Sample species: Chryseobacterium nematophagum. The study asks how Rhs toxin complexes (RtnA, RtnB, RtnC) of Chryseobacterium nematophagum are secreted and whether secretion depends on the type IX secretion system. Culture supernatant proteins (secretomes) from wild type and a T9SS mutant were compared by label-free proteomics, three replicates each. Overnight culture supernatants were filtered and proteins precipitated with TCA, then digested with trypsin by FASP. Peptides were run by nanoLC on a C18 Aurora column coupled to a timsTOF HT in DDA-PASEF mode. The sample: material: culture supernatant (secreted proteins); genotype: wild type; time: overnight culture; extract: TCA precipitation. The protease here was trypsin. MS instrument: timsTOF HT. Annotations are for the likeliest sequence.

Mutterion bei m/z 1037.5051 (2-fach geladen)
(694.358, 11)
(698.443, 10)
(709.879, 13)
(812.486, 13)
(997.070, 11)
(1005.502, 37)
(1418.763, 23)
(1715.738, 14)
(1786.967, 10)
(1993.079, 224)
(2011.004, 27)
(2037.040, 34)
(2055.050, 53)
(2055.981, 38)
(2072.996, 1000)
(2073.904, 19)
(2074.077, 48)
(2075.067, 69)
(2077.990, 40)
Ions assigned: precursor-CH4SO++ 1005.502 | b14 1715.738 | y7 812.486 | y6 698.443
Best hit: M[Oxidation]YKDFFNANDNPIELVK
Estimated confidence: 60%
Neutral mass: 2072.996 Da